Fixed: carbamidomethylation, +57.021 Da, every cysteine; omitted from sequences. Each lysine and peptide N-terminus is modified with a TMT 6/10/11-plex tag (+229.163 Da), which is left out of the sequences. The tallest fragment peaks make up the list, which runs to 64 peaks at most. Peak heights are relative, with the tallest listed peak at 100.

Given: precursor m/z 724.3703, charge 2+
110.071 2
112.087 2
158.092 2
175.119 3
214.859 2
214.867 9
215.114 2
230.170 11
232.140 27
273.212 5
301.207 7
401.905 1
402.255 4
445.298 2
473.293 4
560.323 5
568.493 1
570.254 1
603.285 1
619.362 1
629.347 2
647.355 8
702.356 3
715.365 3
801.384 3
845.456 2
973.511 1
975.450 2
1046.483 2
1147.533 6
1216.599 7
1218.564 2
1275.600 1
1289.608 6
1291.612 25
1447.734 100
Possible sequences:
* ATASSPTQQDGR, 0.99
Molecular formula: C55[13C]4H99N18[15N]O23
Error: -0.4 ppm
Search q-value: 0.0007
Protein: Centrosome-associated protein CEP250 (CEP250, Q9BV73)
Protein's organism: Homo sapiens
Assigned peaks:
112.087	imm. R-NH3
158.092	y1-NH3
175.119	y1
215.114	y2-NH3
230.170	cleaved tag
232.140	y2
273.212	a1
301.207	b1
402.255	b2
445.298	a3
473.293	b3
560.323	b4
570.254	int PTQQD
603.285	y5
619.362	a5
629.347	b5-H2O
647.355	b5
715.365	p-H2O^2
801.384	y7
845.456	b7
973.511	b8
975.450	y9
1046.483	y10
1147.533	y11
1216.599	b10
1447.734	p

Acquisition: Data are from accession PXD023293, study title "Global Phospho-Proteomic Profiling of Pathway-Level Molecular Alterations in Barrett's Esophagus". Species sampled: Homo sapiens. Biopsies lysed in 8 M urea, homogenized, reduced/alkylated, trypsin digested, TMT-11plex labelled and pooled; offline reverse-phase fractionation (discovery cohort); TiO2 phosphopeptide enrichment; Easy nLC 1200 nanoflow LC on Q Exactive HF-X, HCD; MaxQuant search. The sample: material: esophageal biopsy; multiplexed: Barrett's esophagus, paired adjacent normal and non-Barrett's control biopsies. For digestion, trypsin was used. Data acquired on Q Exactive HF-X. Multiply charged fragments may be listed at their singly charged m/z, since the data were charge-deconvoluted.